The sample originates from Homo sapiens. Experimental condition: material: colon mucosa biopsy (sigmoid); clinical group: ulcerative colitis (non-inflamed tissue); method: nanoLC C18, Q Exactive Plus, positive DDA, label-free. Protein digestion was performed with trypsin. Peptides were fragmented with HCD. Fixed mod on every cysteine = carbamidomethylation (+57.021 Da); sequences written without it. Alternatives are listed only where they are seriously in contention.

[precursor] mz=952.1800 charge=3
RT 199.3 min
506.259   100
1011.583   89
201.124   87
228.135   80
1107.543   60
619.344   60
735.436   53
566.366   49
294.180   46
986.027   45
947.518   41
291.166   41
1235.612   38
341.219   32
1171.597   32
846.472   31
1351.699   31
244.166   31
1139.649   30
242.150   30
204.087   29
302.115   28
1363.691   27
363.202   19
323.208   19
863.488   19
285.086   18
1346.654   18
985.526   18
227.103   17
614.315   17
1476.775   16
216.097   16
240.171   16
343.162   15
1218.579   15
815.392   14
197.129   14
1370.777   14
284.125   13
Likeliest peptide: VQLATSIGNPPVSLLQQCTNILSQGSK isolated at M+1
How sure: 0.90
Theoretical neutral mass: 2852.5066 Da; Matched intensity: 58%; Bond coverage: 10 of 26; Taxon: Homo sapiens; Observed mass: 2853.518 Da (M+1 peak)
Peak labels: 197.129 (int(PV)) | 201.124 (int(SI)) | 216.097 (int(TN)) | 228.135 (b_2) | 242.150 (int(QL)) | 291.166 (y_3) | 294.180 (int(PPV)) | 323.208 (b_3-H2O) | 341.219 (b_3) | 506.259 (y_5) | 619.344 (y_6) | 846.472 (y_8) | 947.518 (y_9) | 985.526 (y_18^2) | 986.027 (y_18^2 M+1) | 1107.543 (y_10) | 1218.579 (y_11-NH3) | 1235.612 (y_11) | 1346.654 (y_12-NH3)